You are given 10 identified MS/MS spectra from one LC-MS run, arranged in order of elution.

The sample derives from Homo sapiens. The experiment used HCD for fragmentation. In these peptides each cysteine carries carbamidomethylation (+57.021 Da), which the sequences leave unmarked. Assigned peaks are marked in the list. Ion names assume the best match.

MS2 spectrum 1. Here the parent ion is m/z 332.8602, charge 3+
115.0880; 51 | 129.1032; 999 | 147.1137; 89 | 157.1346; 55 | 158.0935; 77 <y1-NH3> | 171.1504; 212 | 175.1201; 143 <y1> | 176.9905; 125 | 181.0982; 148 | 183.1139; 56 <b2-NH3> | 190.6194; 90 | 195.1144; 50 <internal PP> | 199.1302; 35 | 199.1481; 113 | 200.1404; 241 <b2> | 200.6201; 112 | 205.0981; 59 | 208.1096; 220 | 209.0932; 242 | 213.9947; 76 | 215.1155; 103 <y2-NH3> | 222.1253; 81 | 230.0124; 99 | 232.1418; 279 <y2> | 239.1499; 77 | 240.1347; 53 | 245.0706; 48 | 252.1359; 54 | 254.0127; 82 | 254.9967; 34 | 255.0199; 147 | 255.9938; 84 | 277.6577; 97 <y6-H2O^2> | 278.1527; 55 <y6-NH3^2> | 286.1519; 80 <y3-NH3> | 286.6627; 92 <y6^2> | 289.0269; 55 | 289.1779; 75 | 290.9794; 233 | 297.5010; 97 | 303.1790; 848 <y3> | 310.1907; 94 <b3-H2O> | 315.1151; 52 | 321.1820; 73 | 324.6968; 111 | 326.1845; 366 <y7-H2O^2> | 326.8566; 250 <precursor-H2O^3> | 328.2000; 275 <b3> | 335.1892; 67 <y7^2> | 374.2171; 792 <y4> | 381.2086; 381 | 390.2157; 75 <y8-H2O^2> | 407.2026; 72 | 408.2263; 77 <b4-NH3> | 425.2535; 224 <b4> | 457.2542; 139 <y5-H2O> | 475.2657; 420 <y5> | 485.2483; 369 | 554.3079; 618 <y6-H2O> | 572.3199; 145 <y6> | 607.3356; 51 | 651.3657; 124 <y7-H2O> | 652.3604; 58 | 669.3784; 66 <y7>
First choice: AKQPPTAAGR
Confidence in the match: 99%
Not ruled out: -

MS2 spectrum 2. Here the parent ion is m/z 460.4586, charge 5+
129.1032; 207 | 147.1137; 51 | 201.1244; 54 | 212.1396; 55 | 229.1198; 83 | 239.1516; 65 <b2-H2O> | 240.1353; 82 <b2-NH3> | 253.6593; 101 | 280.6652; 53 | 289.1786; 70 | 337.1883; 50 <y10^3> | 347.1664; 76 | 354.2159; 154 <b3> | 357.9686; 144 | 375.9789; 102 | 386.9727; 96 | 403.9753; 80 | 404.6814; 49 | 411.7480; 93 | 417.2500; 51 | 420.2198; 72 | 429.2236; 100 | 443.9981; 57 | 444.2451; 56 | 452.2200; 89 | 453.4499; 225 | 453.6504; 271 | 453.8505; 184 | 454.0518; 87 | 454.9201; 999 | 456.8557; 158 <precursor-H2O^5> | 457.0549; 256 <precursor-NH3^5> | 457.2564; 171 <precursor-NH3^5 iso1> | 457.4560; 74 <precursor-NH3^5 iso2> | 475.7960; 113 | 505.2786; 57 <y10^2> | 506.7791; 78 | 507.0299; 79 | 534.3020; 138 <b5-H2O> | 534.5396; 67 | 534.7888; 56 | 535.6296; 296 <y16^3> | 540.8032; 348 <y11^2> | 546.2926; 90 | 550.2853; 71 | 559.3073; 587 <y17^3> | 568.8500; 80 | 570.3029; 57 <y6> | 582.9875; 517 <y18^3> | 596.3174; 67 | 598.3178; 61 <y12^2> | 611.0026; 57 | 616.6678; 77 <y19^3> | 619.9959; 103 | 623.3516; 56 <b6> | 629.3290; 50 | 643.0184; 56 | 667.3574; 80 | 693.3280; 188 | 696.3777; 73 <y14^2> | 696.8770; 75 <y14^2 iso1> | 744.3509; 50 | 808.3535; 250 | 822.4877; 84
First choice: KQPPTAAGRPVDASPRVPGGSPR
Confidence in the match: 90%
Not ruled out: -
Likely interfering peptide: LDM(ox)EIER (2+, m/z 461.23): b2 229.1198, y3 417.2500, y4 546.2926, y5 693.3280, y6 808.3535

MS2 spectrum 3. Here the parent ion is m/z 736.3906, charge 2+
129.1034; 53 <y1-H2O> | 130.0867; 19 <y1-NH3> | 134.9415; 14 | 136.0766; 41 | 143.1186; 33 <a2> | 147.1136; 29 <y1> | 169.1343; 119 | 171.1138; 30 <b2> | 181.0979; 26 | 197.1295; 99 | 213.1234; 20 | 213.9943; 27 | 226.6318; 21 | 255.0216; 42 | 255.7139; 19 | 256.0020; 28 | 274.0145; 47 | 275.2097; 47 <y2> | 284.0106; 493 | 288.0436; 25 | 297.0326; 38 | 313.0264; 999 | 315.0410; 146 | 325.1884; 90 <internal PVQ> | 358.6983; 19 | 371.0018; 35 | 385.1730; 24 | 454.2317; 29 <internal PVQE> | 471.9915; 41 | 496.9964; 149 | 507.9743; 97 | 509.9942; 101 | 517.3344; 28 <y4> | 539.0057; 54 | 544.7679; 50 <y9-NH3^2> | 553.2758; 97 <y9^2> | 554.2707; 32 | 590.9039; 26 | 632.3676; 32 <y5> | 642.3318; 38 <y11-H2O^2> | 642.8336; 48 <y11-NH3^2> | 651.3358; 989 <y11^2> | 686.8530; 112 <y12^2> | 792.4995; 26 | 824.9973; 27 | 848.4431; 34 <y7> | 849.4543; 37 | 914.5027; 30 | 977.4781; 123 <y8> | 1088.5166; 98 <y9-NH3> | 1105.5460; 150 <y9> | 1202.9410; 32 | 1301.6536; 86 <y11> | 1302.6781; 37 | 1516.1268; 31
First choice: VAPVQEESDLEKK
Confidence in the match: 99%
Not ruled out: -

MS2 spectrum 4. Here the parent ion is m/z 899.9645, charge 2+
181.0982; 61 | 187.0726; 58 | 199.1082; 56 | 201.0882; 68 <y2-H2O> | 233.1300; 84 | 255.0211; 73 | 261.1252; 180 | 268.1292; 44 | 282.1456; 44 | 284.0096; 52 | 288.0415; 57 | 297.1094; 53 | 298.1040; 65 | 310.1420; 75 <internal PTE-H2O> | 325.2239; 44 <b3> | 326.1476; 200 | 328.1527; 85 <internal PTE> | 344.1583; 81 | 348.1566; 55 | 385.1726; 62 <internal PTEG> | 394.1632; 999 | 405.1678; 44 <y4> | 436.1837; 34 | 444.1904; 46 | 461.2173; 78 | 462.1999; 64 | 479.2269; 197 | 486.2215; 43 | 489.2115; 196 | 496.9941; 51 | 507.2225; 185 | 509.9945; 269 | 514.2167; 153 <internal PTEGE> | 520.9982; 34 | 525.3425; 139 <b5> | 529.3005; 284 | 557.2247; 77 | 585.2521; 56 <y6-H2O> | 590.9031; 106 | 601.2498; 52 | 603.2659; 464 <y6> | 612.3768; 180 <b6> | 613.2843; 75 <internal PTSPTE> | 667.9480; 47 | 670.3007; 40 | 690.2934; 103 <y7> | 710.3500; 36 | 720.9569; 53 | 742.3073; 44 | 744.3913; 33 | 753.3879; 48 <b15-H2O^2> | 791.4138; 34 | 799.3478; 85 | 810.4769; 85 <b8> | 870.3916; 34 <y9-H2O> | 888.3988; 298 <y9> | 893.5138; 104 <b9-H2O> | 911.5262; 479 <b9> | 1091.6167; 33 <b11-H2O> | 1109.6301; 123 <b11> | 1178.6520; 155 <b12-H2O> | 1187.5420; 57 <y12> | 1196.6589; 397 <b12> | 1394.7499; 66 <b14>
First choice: KPVTVSPTTPTSPTEGEA
Confidence in the match: 90%
Not ruled out: -

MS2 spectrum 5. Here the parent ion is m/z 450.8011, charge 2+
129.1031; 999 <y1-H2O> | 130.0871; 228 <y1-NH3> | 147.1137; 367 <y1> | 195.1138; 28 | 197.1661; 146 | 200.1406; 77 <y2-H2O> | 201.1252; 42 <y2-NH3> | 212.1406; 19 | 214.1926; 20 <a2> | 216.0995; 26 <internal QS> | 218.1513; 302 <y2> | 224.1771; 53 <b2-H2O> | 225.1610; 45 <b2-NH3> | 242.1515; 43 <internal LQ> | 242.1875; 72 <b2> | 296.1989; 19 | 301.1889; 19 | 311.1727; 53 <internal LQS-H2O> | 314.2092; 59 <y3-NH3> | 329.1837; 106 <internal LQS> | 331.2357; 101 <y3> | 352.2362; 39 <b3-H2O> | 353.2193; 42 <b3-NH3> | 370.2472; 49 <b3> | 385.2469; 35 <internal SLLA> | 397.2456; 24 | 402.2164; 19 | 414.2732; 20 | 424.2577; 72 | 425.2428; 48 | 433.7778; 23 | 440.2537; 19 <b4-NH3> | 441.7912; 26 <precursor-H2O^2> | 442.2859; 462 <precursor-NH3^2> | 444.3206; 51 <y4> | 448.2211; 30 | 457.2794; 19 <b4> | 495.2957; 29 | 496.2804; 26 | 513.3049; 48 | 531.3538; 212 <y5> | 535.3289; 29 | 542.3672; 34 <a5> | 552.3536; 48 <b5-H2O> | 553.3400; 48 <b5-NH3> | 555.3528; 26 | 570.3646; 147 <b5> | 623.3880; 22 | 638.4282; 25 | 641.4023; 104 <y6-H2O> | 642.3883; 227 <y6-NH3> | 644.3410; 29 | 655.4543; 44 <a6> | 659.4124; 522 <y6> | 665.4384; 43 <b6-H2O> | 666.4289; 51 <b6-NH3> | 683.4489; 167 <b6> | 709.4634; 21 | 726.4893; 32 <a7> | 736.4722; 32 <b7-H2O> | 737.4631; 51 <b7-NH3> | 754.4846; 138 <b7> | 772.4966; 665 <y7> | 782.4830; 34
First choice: KLQSLLAK
Confidence in the match: 99%
Not ruled out: -

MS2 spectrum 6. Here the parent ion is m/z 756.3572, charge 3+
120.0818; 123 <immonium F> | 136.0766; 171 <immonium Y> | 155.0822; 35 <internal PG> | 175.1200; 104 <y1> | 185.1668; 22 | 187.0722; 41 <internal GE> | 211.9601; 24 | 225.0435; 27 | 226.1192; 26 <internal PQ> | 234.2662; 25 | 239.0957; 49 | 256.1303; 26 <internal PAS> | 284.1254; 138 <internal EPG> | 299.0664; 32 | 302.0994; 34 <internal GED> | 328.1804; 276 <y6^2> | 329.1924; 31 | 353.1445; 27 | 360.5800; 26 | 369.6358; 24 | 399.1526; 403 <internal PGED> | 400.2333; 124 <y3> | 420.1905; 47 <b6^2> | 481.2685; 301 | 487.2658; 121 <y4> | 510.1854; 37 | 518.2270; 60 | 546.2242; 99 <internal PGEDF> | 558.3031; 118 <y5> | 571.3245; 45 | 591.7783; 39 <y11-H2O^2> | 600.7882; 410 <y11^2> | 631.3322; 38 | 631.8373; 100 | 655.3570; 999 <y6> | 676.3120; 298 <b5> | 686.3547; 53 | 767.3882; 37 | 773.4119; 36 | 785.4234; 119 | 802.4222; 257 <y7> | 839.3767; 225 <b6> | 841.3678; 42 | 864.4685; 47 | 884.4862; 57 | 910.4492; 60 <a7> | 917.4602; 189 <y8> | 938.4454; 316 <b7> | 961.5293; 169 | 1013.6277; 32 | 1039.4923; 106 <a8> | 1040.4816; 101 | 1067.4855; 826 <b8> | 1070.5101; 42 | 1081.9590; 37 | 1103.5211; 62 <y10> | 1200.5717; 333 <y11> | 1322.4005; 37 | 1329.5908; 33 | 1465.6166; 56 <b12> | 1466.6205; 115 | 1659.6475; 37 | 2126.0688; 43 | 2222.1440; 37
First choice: RDFQEYVEPGEDFPASPQR
Confidence in the match: 99%
Not ruled out: -

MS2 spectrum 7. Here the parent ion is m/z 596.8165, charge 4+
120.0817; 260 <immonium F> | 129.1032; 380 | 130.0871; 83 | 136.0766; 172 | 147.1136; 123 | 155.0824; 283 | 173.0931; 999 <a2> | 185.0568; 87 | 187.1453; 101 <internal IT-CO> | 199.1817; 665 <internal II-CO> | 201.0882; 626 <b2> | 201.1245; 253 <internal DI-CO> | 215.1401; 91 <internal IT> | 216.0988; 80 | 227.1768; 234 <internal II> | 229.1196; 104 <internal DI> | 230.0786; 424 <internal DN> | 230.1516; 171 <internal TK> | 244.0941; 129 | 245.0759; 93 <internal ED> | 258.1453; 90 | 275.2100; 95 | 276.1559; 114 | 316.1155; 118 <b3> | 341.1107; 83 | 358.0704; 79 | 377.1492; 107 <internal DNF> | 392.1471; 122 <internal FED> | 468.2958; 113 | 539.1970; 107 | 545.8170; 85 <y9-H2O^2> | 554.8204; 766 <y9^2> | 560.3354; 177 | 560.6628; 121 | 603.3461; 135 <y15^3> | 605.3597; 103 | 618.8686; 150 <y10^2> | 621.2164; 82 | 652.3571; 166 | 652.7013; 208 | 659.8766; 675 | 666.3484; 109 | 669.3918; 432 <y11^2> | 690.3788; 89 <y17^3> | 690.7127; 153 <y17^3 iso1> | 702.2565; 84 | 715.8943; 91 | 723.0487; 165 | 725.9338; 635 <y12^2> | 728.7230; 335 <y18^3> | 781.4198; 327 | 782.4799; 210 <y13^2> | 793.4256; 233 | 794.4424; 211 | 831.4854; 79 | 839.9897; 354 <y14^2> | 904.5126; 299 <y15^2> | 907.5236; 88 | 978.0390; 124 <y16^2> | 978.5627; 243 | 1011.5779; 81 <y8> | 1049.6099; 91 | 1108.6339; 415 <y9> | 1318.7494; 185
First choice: AEDNFEDIITKPPVRKFVHE
Confidence in the match: 99%
Not ruled out: -

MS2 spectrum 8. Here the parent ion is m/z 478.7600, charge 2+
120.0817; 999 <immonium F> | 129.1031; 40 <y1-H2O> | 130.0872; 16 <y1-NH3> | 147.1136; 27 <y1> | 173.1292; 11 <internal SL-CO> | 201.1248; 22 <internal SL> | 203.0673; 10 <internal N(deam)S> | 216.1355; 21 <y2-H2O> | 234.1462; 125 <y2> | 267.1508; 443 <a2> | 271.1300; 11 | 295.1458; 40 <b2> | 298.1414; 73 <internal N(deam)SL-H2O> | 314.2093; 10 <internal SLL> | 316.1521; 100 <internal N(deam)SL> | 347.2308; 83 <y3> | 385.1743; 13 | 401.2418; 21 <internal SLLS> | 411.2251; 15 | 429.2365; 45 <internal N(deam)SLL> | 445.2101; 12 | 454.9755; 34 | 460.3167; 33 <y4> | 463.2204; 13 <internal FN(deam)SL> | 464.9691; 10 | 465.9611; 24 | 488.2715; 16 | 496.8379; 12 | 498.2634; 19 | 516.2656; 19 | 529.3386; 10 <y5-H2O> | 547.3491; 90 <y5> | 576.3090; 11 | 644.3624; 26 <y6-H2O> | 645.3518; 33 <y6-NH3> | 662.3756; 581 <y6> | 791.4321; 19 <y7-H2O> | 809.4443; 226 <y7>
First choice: FFN(deam)SLLSK
Confidence in the match: 99%
Not ruled out: -

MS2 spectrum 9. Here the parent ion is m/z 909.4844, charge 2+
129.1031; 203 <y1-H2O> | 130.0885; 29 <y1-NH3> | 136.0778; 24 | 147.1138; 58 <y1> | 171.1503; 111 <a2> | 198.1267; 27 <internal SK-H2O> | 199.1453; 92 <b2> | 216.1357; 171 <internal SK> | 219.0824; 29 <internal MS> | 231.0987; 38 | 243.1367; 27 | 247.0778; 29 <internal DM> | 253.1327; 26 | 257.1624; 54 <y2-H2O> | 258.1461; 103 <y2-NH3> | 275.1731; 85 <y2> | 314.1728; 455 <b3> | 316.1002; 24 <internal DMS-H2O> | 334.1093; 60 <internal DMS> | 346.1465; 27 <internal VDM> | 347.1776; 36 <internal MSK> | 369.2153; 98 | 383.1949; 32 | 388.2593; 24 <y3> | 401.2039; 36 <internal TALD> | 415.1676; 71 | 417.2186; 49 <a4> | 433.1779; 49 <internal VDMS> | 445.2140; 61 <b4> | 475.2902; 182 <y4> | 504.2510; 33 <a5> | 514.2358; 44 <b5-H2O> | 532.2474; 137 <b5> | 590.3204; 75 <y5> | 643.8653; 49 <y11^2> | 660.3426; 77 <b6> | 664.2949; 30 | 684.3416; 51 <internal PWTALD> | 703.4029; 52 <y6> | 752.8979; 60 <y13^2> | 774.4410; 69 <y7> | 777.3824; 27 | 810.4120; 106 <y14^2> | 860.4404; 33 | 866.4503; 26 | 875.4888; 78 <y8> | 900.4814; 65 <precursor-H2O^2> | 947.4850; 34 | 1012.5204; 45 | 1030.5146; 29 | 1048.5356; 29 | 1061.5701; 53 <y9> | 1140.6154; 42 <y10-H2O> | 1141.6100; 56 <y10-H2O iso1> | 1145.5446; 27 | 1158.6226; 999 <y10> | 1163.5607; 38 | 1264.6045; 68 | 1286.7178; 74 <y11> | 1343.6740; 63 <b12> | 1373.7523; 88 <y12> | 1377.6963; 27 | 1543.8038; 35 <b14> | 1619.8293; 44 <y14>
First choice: VVDMSKPWTALDSLQK
Confidence in the match: 99%
Not ruled out: -

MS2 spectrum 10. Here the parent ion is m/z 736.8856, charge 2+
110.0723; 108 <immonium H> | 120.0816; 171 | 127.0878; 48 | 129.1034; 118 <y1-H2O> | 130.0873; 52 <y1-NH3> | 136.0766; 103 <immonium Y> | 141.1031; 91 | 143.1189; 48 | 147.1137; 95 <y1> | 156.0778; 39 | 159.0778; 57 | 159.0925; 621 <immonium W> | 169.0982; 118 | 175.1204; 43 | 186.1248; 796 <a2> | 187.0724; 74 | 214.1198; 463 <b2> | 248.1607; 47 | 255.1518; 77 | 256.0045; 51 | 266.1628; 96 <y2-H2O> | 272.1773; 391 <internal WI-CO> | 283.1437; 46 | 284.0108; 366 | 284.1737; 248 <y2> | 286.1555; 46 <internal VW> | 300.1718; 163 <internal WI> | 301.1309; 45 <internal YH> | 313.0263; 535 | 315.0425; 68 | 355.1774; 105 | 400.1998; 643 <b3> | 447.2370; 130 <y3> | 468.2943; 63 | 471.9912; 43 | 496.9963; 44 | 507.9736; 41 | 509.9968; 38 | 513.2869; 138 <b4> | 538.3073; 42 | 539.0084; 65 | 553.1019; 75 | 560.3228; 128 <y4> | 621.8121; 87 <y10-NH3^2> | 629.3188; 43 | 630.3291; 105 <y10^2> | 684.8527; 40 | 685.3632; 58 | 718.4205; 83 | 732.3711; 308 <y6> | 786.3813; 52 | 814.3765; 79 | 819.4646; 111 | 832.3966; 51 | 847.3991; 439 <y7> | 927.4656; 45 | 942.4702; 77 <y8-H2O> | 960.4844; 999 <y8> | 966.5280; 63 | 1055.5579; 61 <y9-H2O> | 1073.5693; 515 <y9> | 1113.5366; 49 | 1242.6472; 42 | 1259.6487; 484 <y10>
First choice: NVWILDGDLYHK
Confidence in the match: 99%
Not ruled out: -